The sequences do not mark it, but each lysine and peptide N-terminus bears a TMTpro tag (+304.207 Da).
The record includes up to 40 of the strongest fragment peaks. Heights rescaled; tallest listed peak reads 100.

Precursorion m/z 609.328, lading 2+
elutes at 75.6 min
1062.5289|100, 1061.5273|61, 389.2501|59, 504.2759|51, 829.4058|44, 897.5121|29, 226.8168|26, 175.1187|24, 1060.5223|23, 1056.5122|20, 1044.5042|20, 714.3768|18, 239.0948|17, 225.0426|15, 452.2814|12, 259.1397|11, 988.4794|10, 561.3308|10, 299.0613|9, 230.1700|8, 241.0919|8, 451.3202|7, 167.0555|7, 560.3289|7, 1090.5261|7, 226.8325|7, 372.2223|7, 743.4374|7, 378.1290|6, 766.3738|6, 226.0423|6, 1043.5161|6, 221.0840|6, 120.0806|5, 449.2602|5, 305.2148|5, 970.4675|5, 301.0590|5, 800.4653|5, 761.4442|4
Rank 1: FFDDLTR
Conf.: 95%
Elemental formula: C50[13C]7H85N11[15N]2O16 | Calculated monoisotopic mass: 1216.6413 Da | Matched intensity: 36% | Bonds covered: 4 of 6 | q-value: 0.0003 | Neutral mass: 1216.641 Da
Explained peaks: y3 at 389.2501; y4 at 504.2759; b4 at 829.4058; y1 at 175.1187; b3 at 714.3768; b1 at 452.2814; y2-17 at 259.1397; y3-17 at 372.2223; FDD internal at 378.1290; y6 at 766.3738; imm(F) at 120.0806; tag ion at 305.2148
Probable second peptide in the scan: AQGISAVPGVNLIER (3+), giving b3 at 561.3308; y6 at 743.4374; b5 at 761.4442; y7 at 800.4653; y8 at 897.5121

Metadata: Proteins were proteolysed with trypsin. The data come from Orbitrap Fusion Lumos.